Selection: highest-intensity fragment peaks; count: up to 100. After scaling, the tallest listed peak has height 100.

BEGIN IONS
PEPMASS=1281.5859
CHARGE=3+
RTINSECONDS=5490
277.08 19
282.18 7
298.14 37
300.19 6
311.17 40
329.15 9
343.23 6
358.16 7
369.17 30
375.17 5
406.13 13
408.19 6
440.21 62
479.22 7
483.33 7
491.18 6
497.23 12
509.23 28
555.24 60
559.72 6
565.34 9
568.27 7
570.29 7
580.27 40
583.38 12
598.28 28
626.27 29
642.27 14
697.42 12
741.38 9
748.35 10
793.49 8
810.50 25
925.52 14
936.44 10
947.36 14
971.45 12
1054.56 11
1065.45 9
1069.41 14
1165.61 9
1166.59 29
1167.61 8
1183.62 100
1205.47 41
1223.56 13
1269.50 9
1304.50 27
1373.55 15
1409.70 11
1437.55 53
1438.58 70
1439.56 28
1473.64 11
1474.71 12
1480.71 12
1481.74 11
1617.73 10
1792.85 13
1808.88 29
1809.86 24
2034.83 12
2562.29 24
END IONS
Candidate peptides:
* LVSLGLNLDEEPEAAADAPAAAEGTPAAETGDSAM[+15.9949]EEVD, probability 90%
Molecular formula: C159H252N40O68S
Calculated mass: 3841.7211 Da
Mass error: +3.8 ppm
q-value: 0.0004
From protein: Histidine kinase/HSP90-like ATPase domain-containing protein (SMACR_04445, A0A8S8ZWW4)
Position in protein: 670-708
Organism: Sordaria macrospora
Fragment assignments:
282.18,b3-H2O
298.14,PEA internal
300.19,b3
311.17,APAA internal
358.16,LDE internal
369.17,PEAA internal
440.21,PEAAA internal
497.23,PAAAEG internal
555.24,PEAAAD internal
583.38,b6
697.42,b7
793.49,b8-NH3
810.50,b8
925.52,b9
1054.56,b10
1069.41,y10
1165.61,b11-H2O
1166.59,b11-NH3
1183.62,b11
1205.47,y12-CH4SO
1269.50,y12
1409.70,b13
1437.55,y14
1808.88,b18
2034.83,y21

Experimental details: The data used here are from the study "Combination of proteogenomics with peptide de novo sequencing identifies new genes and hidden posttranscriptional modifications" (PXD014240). The material is from Sordaria macrospora. Digestion: trypsin.